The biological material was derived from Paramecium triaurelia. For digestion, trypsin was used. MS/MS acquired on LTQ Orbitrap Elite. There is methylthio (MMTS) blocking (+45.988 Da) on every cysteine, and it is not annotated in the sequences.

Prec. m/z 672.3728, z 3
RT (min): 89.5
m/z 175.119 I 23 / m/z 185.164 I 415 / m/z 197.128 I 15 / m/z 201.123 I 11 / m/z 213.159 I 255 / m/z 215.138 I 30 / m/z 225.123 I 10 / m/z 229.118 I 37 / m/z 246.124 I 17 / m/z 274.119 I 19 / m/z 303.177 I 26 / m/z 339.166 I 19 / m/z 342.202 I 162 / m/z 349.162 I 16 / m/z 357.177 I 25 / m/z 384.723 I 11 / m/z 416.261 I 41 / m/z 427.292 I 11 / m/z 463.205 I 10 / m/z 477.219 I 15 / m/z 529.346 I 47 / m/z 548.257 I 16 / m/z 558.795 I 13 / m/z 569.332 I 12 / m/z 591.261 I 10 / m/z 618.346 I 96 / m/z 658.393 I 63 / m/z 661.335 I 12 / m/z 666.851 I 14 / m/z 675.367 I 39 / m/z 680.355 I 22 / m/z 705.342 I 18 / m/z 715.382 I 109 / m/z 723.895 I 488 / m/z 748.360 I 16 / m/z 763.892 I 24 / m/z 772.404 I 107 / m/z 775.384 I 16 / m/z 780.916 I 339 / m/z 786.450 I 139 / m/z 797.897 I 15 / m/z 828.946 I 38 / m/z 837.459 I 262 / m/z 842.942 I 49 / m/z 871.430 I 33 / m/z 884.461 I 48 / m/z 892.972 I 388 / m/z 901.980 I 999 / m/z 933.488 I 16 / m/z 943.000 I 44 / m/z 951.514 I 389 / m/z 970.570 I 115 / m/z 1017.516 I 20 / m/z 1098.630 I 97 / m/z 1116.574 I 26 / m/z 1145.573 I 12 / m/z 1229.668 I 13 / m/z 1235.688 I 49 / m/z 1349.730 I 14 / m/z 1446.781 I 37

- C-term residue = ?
  R (arginine).

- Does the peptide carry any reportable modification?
  No reportable modification.

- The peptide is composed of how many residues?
  17 residues.

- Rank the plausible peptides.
  IVEINPNHQAIQELLQR (confidence 99%)

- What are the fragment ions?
  175.119 is y1, 303.177 is y2, 416.261 is y3, 529.346 is y4, 658.393 is y5, 786.450 is y6, 970.570 is y8, 1098.630 is y9, 1235.688 is y10, 618.346 is y10++, 1349.730 is y11, 675.367 is y11++, 1446.781 is y12, 723.895 is y12++, 780.916 is y13++, 837.459 is y14++, 901.980 is y15++, 951.514 is y16++, 213.159 is b2, 342.202 is b3, 569.332 is b5, 1116.574 is b10, 558.795 is b10++, 1229.668 is b11, 384.723 is y6-H2O++, 666.851 is y11-NH3++, 715.382 is y12-NH3++, 772.404 is y13-NH3++, 828.946 is y14-NH3++, 892.972 is y15-H2O++, 943.000 is y16-NH3++, 185.164 is a2, 201.123 is internal VE-CO, 229.118 is internal VE, 339.166 is internal EIN-H2O, 349.162 is internal PNH, 357.177 is internal EIN, 463.205 is internal NPNH, 477.219 is internal PNHQ, 548.257 is internal PNHQA